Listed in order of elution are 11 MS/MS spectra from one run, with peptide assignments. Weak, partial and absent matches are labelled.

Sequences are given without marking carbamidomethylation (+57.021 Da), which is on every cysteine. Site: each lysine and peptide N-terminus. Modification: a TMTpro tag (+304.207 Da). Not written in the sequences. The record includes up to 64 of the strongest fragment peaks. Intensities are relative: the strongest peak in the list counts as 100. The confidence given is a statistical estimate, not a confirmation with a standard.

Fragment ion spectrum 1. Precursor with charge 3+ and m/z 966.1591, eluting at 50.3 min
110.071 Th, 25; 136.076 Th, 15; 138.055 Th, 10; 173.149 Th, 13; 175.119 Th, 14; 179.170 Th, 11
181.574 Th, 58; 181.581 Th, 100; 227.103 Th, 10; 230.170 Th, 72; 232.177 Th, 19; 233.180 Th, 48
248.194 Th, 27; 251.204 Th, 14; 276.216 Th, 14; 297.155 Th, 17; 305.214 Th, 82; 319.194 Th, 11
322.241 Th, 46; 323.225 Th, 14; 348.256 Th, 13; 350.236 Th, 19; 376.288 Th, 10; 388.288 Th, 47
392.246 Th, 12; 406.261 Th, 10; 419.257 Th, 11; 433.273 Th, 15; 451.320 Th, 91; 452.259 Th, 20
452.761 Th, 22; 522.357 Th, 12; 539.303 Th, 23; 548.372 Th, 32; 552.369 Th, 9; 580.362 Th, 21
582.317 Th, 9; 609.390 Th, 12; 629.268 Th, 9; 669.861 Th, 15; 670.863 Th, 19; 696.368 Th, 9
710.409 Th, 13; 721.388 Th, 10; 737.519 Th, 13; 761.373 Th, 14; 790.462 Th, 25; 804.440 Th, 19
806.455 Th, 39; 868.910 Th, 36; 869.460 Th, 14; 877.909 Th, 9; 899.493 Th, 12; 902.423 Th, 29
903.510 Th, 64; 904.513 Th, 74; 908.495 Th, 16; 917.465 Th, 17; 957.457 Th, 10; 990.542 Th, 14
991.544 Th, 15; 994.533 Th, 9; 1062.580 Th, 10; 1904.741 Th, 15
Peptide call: KS[Phospho]SQDSDTPAQASPPEEK at M+2, leaning; KSSQDS[Phospho]DTPAQASPPEEK at M+2, doubtful; KSS[Phospho]QDSDTPAQASPPEEK at M+2, doubtful
Protein: Rho GTPase-activating protein 27 (Arhgap27, A2AB59) | Organism: Mus musculus
Assignments, taking the likeliest candidate: 451.320 [y1]; 580.362 [y2]; 806.455 [y4]; 903.510 [y5]; 452.259 [y5 2+]; 990.542 [y6]; 737.519 [b1]; 904.513 [b2]; 452.761 [b2 2+]; 991.544 [b3]; 669.861 [b7-H3PO4 2+]; 297.155 [int PAQ]; 305.214 [whole tag]

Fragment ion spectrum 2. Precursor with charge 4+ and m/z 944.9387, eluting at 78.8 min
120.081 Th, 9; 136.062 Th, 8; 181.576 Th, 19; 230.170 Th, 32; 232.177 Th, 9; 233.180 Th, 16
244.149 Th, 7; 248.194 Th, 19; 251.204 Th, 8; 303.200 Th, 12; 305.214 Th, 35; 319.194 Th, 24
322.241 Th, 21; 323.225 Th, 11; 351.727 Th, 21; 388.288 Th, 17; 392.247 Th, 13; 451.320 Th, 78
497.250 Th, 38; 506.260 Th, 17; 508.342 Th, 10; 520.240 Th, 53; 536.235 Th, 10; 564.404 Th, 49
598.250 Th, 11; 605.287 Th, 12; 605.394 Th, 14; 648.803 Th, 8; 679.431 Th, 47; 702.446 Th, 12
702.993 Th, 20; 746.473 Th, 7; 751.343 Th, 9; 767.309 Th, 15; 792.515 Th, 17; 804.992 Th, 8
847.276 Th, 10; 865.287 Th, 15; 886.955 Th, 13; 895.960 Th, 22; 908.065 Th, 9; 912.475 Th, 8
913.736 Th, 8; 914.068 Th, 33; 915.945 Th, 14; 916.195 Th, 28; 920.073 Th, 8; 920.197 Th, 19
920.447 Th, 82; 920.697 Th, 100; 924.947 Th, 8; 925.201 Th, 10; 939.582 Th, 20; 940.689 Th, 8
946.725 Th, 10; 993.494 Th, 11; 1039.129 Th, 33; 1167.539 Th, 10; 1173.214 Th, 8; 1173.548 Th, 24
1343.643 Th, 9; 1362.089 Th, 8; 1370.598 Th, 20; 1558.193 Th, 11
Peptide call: SSGGREDSESPGT[Phospho]QRSN[Deamidated]SSEASSGDFLDLK, leaning; SSGGREDSESPGT[Phospho]Q[Deamidated]RSNSSEASSGDFLDLK, doubtful
Protein: Jupiter microtubule associated homolog 1 (Jpt1, P97825) | Organism: Mus musculus
Assignments, taking the likeliest candidate: 451.320 [y1]; 564.404 [y2]; 679.431 [y3]; 792.515 [y4]; 939.582 [y5]; 392.247 [b1]; 993.494 [b7]; 497.250 [b7 2+]; 605.287 [b9 2+]; 648.803 [b10 2+]; 946.725 [b25 3+]; 1343.643 [y23-H3PO4 2+]; 1370.598 [b25-H3PO4 2+]; 1558.193 [b28-H3PO4 2+]; 920.447 [precursor-H3PO4 4+]; 940.689 [precursor-NH3 4+]; 120.081 [imm(F)]; 305.214 [whole tag]; 920.697 [precursor-H3PO4 4+ M+1]

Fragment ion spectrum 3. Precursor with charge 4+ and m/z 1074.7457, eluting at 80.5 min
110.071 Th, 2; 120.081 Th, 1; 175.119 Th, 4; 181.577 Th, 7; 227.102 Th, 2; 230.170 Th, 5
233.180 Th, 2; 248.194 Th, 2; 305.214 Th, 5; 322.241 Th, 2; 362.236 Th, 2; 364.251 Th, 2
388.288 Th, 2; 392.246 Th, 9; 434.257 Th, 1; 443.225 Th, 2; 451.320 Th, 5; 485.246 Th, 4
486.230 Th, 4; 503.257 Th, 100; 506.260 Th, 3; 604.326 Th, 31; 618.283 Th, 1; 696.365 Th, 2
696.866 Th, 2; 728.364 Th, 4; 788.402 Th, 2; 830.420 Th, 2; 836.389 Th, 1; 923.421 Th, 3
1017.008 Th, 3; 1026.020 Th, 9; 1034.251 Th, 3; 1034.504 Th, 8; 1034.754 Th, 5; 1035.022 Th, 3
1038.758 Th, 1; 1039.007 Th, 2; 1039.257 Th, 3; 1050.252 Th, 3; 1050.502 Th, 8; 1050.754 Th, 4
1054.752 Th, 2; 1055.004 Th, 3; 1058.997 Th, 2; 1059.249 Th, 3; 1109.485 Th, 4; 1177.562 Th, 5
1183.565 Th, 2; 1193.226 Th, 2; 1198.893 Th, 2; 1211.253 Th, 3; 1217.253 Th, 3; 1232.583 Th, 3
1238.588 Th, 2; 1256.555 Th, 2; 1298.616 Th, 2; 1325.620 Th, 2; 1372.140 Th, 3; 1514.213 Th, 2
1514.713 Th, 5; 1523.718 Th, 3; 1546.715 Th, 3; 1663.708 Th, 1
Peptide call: SPDPEM[Oxidation]VPRGS[Phospho]PVRHSPPELSQEEFGESFADPGSSR at M+1, leaning; SPDPEM[Oxidation]VPRGSPVRHS[Phospho]PPELSQEEFGESFADPGSSR at M+1, doubtful
Protein: Protein transport protein Sec16A (Sec16a, E9QAT4) | Organism: Mus musculus
Assignments, taking the likeliest candidate: 175.119 [y1]; 503.257 [y5]; 618.283 [y6]; 836.389 [y8]; 923.421 [y9]; 1109.485 [y11]; 1256.555 [y12]; 392.246 [b1]; 604.326 [b3]; 830.420 [b5]; 485.246 [y5-H2O]; 486.230 [y5-NH3]; 728.364 [b11-H3PO4 2+]; 364.251 [a1]; 227.102 [int PE]; 110.071 [imm(H)]; 120.081 [imm(F)]; 305.214 [whole tag]

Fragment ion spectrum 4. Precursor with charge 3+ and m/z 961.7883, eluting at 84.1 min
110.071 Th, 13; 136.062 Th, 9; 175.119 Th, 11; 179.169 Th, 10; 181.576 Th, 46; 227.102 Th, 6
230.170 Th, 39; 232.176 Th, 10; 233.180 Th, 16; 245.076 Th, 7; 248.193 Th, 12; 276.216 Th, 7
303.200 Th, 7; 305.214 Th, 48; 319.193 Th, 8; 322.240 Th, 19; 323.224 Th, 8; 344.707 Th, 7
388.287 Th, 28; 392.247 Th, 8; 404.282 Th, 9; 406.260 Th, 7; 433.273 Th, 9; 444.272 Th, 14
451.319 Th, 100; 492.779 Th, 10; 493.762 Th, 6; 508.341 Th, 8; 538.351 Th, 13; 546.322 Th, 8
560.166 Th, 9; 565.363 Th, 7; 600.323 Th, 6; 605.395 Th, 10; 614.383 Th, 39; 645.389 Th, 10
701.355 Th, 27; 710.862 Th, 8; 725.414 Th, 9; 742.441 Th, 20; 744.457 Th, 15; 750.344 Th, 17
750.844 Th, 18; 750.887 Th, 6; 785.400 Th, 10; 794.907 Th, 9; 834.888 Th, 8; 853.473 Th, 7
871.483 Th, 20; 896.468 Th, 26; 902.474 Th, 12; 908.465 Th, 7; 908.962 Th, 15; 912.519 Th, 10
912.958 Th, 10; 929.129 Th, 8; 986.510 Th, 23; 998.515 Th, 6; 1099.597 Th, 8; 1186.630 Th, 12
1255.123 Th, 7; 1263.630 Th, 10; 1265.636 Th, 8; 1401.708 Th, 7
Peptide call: RTGS[Phospho]NIS[Phospho]GASSDVSLDEQYK at M+1, doubtful; RTGS[Phospho]NISGASS[Phospho]DVSLDEQYK at M+1, doubtful; RTGS[Phospho]NISGAS[Phospho]SDVSLDEQYK at M+1, doubtful; RT[Phospho]GSNIS[Phospho]GASSDVSLDEQYK at M+1, doubtful
Assignments, taking the likeliest candidate: 451.319 [y1]; 614.383 [y2]; 742.441 [y3]; 871.483 [y4]; 986.510 [y5]; 493.762 [y5 2+]; 1099.597 [y6]; 1186.630 [y7]; 725.414 [y3-NH3]; 853.473 [y4-H2O]; 344.707 [b4-H3PO4 2+]; 750.344 [b12-H3PO4 2+]; 305.214 [whole tag]; 750.844 [b12-H3PO4 2+ M+1]

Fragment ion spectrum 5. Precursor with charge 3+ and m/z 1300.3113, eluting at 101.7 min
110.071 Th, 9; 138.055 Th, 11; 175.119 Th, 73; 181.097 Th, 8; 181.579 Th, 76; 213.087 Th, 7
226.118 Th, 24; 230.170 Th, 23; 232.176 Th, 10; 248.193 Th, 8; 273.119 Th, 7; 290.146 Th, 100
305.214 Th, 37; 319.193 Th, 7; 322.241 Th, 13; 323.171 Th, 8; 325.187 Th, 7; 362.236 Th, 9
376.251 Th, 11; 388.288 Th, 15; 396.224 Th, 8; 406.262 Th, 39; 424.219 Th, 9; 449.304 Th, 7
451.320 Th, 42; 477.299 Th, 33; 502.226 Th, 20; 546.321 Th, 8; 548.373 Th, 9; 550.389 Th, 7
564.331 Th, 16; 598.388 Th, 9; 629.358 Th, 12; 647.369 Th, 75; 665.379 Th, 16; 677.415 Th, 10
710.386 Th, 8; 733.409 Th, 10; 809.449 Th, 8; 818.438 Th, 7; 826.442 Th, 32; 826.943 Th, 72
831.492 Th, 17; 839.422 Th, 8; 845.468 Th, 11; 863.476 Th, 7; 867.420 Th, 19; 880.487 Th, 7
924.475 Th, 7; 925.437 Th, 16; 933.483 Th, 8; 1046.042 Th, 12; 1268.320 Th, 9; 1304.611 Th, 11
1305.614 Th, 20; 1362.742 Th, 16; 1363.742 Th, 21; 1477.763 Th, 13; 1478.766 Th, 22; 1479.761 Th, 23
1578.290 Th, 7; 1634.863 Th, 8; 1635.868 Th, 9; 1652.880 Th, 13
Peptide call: TAST[Phospho]PTPPQTGGSLEPQPN[Deamidated]GESPQVAVIIRPDDR at M+1, leaning; TASTPT[Phospho]PPQTGGSLEPQPNGESPQVAVIIRPDDR at M+2, doubtful
Protein: Eukaryotic translation initiation factor 4 gamma 1 (Eif4g1, Q6NZJ6) | Organism: Mus musculus
Assignments, taking the likeliest candidate: 175.119 [y1]; 290.146 [y2]; 502.226 [y4]; 733.409 [y13 2+]; 826.442 [y15 2+]; 406.262 [b1]; 477.299 [b2]; 564.331 [b3]; 273.119 [y2-NH3]; 1634.863 [y15-NH3]; 546.321 [b3-H2O]; 647.369 [b4-H3PO4]; 845.468 [b6-H3PO4]; 925.437 [b6-H2O]; 449.304 [a2]; 323.171 [int PPQ]; 325.187 [int PQV]; 396.224 [int PQVA]; 424.219 [int TPPQ]; 305.214 [whole tag]; 826.943 [y15 2+ M+1]; 1635.868 [y15-NH3 M+1]

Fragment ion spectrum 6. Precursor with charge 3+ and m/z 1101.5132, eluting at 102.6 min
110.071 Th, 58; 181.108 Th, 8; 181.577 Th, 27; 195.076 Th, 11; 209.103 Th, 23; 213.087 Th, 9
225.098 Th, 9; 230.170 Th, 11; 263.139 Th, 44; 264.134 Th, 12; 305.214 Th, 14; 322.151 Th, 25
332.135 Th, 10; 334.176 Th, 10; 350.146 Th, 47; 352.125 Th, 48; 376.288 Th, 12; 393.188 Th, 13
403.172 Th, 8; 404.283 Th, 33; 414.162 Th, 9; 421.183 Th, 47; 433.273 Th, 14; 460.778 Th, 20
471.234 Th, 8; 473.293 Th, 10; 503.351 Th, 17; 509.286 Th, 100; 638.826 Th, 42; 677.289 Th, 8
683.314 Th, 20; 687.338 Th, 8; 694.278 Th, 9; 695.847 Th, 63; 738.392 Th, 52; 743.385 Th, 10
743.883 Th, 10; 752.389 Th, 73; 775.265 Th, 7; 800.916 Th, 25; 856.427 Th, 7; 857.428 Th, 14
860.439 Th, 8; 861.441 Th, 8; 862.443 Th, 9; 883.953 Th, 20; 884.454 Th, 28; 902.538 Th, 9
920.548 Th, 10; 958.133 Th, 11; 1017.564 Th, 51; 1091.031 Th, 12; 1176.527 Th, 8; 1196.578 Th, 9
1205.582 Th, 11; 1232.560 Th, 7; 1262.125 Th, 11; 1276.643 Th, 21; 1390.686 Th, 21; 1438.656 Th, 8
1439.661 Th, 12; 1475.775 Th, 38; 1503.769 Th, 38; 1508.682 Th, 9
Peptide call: VVGGREN[Deamidated]GS[Phospho]DNLPPSPGSGDQTLPDHAPF, leaning
Assignments: 263.139 [y2]; 334.176 [y3]; 471.234 [y4]; 683.314 [y6]; 1438.656 [y14]; 404.283 [b1]; 503.351 [b2]; 902.538 [b6]; 1017.564 [b7]; 509.286 [b7 2+]; 743.385 [b12-H3PO4 2+]; 883.953 [b15-H3PO4 2+]; 376.288 [a1]; 350.146 [int PDH]; 414.162 [int PGSGD]; 421.183 [int PDHA]; 110.071 [imm(H)]; 305.214 [whole tag]; 743.883 [b12-H3PO4 2+ M+1]; 884.454 [b15-H3PO4 2+ M+1]; 1439.661 [y14 M+1]

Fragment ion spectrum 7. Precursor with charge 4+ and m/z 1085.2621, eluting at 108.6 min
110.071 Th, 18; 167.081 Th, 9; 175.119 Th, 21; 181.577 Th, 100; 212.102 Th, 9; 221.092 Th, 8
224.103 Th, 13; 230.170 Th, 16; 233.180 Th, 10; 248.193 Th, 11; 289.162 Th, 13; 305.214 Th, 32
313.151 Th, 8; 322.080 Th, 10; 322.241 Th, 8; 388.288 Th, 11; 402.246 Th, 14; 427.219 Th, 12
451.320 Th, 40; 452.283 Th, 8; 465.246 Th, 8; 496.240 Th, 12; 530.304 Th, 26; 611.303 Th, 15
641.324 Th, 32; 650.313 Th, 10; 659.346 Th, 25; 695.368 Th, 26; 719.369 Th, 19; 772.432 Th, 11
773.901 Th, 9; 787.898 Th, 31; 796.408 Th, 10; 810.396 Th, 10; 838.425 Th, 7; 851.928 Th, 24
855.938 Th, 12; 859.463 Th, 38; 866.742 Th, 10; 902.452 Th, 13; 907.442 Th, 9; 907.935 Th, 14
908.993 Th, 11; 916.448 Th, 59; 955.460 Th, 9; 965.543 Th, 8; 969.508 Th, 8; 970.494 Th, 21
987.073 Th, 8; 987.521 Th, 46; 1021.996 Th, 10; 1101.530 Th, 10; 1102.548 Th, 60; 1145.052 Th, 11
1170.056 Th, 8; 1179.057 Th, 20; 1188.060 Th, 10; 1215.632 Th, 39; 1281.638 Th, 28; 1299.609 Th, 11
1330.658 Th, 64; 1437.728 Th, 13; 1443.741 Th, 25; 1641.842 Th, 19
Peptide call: FQDDRVT[Phospho]N[Deamidated]GVHQEPNTGSSPGSPTLDIDQSIEQLNR at M+1, fairly confident
Protein: Tensin-3 (Tns3, Q5SSZ5) | Organism: Mus musculus
Assignments: 175.119 [y1]; 289.162 [y2]; 402.246 [y3]; 530.304 [y4]; 659.346 [y5]; 772.432 [y6]; 859.463 [y7]; 987.521 [y8]; 1102.548 [y9]; 1215.632 [y10]; 1330.658 [y11]; 1443.741 [y12]; 1641.842 [y14]; 452.283 [b1]; 695.368 [b3]; 810.396 [b4]; 969.508 [y8-H2O]; 970.494 [y8-NH3]; 855.938 [y15-H2O 2+]; 907.442 [b13-H3PO4 2+]; 1179.057 [b19-H3PO4 2+]; 1299.609 [b22-H3PO4 2+]; 212.102 [int PN]; 313.151 [int PNT]; 427.219 [int PTLD]; 110.071 [imm(H)]; 305.214 [whole tag]

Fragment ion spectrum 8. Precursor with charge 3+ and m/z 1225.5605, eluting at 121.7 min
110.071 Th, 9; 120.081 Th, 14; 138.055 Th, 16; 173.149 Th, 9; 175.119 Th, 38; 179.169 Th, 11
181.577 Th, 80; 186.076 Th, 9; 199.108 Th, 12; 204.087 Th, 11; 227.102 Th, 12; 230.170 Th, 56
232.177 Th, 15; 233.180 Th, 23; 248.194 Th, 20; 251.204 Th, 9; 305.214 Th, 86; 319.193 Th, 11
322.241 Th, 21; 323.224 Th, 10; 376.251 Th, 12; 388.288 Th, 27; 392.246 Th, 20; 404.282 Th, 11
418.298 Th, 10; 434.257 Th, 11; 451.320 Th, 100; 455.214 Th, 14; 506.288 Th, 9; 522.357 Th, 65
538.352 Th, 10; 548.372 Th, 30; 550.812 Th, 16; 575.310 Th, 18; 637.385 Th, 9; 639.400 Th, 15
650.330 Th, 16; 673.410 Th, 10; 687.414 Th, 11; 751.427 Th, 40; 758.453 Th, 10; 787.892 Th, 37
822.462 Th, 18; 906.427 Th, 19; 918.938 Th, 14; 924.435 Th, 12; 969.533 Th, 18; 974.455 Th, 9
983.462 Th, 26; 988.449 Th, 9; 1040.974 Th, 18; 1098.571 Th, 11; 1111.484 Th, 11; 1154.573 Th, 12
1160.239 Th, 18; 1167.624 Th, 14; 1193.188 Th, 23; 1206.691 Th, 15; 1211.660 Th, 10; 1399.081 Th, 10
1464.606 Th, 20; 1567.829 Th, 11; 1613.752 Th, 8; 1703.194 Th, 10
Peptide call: SNS[Phospho]FSDEREFSAPST[Phospho]PTGTLEFAGGDAK at M+1, doubtful; SNS[Phospho]FSDEREFS[Phospho]APSTPTGTLEFAGGDAK at M+1, doubtful; SNS[Phospho]FSDEREFSAPS[Phospho]TPTGTLEFAGGDAK at M+1, doubtful; SNSFS[Phospho]DEREFSAPST[Phospho]PTGTLEFAGGDAK at M+1, doubtful
Assignments, taking the likeliest candidate: 451.320 [y1]; 522.357 [y2]; 637.385 [y3]; 319.193 [y3 2+]; 751.427 [y5]; 822.462 [y6]; 969.533 [y7]; 1098.571 [y8]; 1211.660 [y9]; 1567.829 [y13]; 392.246 [b1]; 506.288 [b2]; 575.310 [b3-H3PO4]; 924.435 [b6-H3PO4]; 120.081 [imm(F)]; 305.214 [whole tag]

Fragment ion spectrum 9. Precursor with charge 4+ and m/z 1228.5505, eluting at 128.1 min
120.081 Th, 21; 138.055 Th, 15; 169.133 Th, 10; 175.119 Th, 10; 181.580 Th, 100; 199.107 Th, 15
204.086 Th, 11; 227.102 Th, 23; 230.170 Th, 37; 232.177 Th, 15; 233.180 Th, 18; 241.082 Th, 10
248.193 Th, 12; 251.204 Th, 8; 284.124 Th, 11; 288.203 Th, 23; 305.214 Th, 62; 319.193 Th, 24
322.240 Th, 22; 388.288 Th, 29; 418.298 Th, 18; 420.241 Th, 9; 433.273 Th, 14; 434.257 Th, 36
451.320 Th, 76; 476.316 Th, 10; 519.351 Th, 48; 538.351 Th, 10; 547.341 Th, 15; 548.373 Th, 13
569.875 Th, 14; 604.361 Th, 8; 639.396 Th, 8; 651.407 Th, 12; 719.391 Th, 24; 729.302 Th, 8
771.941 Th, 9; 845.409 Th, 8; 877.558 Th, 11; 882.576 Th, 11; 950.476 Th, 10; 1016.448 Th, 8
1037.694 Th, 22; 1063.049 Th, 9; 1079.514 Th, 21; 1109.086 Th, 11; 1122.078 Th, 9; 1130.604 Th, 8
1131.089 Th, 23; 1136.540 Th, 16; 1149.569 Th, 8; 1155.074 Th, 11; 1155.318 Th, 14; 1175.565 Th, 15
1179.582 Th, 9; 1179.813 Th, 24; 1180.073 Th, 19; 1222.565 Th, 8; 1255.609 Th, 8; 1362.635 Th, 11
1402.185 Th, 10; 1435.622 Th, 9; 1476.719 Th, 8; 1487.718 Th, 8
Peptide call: ELGDSSGEGPEFVEEEEEVALRS[Phospho]DS[Phospho]EGS[Phospho]DYTPGKK, leaning
Assignments: 451.320 [y1]; 1037.694 [y4]; 519.351 [y4 2+]; 569.875 [y5 2+]; 651.407 [y6 2+]; 434.257 [b1]; 547.341 [b2]; 604.361 [b3]; 719.391 [b4]; 950.476 [b7]; 1079.514 [b8]; 1136.540 [b9]; 1362.635 [b11]; 771.941 [y9-H3PO4 2+]; 284.124 [int EGP]; 120.081 [imm(F)]; 305.214 [whole tag]

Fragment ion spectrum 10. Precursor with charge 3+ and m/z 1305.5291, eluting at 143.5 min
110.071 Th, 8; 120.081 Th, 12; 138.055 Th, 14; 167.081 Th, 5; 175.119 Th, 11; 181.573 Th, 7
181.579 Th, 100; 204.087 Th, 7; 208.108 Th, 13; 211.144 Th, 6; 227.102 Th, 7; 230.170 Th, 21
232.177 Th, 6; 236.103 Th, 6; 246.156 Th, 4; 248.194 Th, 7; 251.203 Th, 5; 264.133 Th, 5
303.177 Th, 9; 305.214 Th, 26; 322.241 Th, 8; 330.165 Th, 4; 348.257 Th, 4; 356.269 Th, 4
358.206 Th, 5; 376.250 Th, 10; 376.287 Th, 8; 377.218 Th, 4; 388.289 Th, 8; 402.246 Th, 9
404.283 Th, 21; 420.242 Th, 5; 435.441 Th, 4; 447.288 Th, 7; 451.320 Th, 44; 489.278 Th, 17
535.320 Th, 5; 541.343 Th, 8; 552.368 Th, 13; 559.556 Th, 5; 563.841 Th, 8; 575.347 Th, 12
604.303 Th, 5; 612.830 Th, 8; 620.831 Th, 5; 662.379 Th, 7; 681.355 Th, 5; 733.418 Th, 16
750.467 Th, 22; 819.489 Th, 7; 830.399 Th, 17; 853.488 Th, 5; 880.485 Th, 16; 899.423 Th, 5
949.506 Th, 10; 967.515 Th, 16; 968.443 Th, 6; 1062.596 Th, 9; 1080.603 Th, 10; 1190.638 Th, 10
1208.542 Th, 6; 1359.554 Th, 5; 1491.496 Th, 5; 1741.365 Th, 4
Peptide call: AAQSAFSIPSAGGGGGPYGS[Phospho]QDS[Phospho]VHS[Phospho]S[Phospho]PEDSVGAR, doubtful; AAQSAFSIPSAGGGGGPY[Phospho]GSQDS[Phospho]VHS[Phospho]S[Phospho]PEDSVGAR, doubtful; AAQSAFSIPSAGGGGGPY[Phospho]GS[Phospho]QDSVHS[Phospho]S[Phospho]PEDSVGAR, doubtful; AAQSAFSIPSAGGGGGPY[Phospho]GS[Phospho]QDS[Phospho]VHSS[Phospho]PEDSVGAR, doubtful
Assignments, taking the likeliest candidate: 175.119 [y1]; 246.156 [y2]; 303.177 [y3]; 402.246 [y4]; 489.278 [y5]; 604.303 [y6]; 830.399 [y8]; 376.250 [b1]; 447.288 [b2]; 575.347 [b3]; 662.379 [b4]; 733.418 [b5]; 880.485 [b6]; 967.515 [b7]; 1080.603 [b8]; 899.423 [y9-H3PO4]; 949.506 [b7-H2O]; 1062.596 [b8-H2O]; 348.257 [a1]; 110.071 [imm(H)]; 120.081 [imm(F)]; 305.214 [whole tag]

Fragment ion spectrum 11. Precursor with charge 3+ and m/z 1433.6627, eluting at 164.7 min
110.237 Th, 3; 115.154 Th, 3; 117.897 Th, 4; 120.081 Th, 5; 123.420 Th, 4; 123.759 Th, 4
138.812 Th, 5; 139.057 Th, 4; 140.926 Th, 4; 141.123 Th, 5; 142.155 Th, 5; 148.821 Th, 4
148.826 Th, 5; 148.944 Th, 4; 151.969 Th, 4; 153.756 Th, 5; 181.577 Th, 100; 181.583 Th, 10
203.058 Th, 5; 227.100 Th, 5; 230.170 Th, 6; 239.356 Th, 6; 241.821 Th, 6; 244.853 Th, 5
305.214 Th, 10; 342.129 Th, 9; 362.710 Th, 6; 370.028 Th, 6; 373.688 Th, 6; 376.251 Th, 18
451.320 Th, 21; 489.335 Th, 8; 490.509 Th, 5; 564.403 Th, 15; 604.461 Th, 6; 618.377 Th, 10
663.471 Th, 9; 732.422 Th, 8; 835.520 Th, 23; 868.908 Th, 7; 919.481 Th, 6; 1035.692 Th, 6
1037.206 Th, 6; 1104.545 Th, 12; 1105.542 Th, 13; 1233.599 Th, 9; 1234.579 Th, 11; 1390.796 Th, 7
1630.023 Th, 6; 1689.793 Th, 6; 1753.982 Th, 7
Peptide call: ALEN[Deamidated]GEADEPS[Phospho]FSDPEDFVDDVSEEELLGDVLK, leaning
Assignments: 451.320 [y1]; 564.403 [y2]; 663.471 [y3]; 835.520 [y5]; 376.251 [b1]; 489.335 [b2]; 618.377 [b3]; 1105.542 [b8]; 1234.579 [b9]; 342.129 [int DEP]; 120.081 [imm(F)]; 305.214 [whole tag]

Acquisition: The biological source of the sample is Mus musculus. The study asks how the Parkinson's disease-linked LRRK2 G2019S variant, and a kinase-dead D1994A mutant, change LRRK2 substrate phosphorylation in mouse bone marrow-derived macrophages after lysosomal damage. Wild-type and mutant macrophages, untreated or treated with LLOMe, were compared by TMTpro 16-plex proteomics and phosphoproteomics with four replicates per condition. Digestion enzyme: trypsin. Instrument = Orbitrap Eclipse; fragmentation = HCD.